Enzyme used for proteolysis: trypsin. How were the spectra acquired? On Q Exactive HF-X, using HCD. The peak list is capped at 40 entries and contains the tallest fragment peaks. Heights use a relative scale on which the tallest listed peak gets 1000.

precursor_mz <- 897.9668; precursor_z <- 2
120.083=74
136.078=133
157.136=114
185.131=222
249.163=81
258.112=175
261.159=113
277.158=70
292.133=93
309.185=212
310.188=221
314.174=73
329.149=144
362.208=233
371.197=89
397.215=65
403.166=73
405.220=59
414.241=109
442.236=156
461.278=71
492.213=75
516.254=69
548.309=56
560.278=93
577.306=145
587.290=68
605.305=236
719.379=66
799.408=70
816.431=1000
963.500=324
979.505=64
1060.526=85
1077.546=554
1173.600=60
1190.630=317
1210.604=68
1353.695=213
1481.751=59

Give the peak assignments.
261.159 y3; 362.208 y4; 461.278 y5; 548.309 y6; 719.379 y8; 816.431 y9; 963.500 y10; 1077.546 y11; 1190.630 y12; 1353.695 y13; 1481.751 y15; 185.131 b2; 314.174 b3; 371.197 b4; 442.236 b5; 605.305 b6; 979.505 b9; 799.408 y9-NH3; 1060.526 y11-NH3; 1173.600 y12-NH3; 587.290 b6-H2O; 157.136 a2; 414.241 a5; 577.306 a6; 249.163 int YI-CO; 258.112 int AEG; 277.158 int YI; 292.133 int GAY; 329.149 int AEGA; 405.220 int GAYI; 120.083 Imm-F; 136.078 Imm-Y

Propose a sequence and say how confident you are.
LAEGAYINFPNGSVTGGK
Confidence: 99%

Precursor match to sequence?
The calculated m/z comes out at 897.9547, for an error of +13.5 ppm.

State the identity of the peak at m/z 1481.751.
You are looking at y15 at m/z 1481.751, which corresponds to the last 15 residues (GAYINFPNGSVTGGK), charge 1+.

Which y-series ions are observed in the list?
y3, y4, y5, y6, y8, y9, y10, y11, y12, y13 and y15.